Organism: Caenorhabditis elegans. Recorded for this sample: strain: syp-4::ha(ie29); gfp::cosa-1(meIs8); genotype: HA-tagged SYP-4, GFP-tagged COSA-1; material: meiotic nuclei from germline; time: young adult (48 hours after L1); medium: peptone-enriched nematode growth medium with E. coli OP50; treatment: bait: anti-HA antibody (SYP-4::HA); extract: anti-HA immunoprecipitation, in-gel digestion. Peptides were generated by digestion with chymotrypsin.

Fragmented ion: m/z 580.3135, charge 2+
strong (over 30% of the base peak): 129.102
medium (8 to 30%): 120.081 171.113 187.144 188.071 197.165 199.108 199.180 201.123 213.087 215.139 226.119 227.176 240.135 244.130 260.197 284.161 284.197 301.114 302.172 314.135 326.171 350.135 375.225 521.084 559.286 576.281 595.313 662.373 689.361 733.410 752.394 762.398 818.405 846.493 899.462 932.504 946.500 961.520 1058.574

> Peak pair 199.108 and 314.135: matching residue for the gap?
The interval measures 115.027 and matches aspartate (D), residue mass 115.027.

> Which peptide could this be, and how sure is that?
TPDLASSIDKL, very high

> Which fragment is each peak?
260.197: y2 | 375.225: y3 | 662.373: y6 | 733.410: y7 | 846.493: y8 | 961.520: y9 | 1058.574: y10 | 199.108: b2 | 314.135: b3 | 171.113: a2 | 326.171: PDL internal

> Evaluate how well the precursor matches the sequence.
Theoretical m/z = 580.3139, thus error = -0.7 ppm.